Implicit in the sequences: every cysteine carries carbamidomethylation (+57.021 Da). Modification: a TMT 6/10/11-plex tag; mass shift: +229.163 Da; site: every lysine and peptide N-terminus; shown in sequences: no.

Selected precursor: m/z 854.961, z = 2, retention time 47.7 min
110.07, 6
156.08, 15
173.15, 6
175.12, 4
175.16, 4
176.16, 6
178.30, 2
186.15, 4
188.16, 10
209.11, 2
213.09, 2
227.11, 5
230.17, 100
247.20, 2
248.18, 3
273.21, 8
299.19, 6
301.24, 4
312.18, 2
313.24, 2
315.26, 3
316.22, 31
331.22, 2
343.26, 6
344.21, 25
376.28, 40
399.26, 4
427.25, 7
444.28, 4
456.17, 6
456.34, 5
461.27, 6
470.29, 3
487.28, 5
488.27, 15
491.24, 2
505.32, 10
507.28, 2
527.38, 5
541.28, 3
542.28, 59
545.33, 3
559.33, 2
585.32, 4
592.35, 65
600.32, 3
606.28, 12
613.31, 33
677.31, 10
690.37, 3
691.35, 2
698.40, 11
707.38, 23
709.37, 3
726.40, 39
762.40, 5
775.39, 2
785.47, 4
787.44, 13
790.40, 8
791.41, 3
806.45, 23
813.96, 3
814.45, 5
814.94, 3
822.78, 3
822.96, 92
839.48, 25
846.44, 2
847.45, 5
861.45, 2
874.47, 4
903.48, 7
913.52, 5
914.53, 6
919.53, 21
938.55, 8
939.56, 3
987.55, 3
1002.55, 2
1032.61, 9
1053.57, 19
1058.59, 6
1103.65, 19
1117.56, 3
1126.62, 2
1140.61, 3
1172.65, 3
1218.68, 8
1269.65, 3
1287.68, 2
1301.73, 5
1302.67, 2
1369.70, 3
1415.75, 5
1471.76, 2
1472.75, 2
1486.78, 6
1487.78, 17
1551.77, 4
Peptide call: NM(+15.99)DAIIVDSEK (0.99)
Mods: oxidation on M2 | Bonds covered: 10 of 10 | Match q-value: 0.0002 | Observed mass: 1707.907 Da | Residues whose order the peaks leave open: none
Interpreted peaks: 376.28 (y(1)) | 505.32 (y(2)) | 592.35 (y(3)) | 707.38 (y(4)) | 806.45 (y(5)) | 919.53 (y(6)) | 1032.61 (y(7)) | 1103.65 (y(8)) | 1218.68 (y(9)) | 344.21 (b(1)) | 491.24 (b(2)) | 606.28 (b(3)) | 677.31 (b(4)) | 790.40 (b(5)) | 903.48 (b(6)) | 1002.55 (b(7)) | 427.25 (b(2)-CH4SO) | 542.28 (b(3)-CH4SO) | 613.31 (b(4)-CH4SO) | 726.40 (b(5)-CH4SO) | 839.48 (b(6)-CH4SO) | 938.55 (b(7)-CH4SO) | 1053.57 (b(8)-CH4SO) | 1140.61 (b(9)-CH4SO) | 1269.65 (b(10)-CH4SO) | 316.22 (a(1)) | 762.40 (a(5)) | 822.96 (p-CH4SO 2+) | 846.44 (p-NH3 2+) | 230.17 (whole tag)

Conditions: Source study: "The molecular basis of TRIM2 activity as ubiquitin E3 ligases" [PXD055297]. The study covers Homo sapiens and Mus musculus. The sample was digested using trypsin. MS2 fragmentation method: HCD.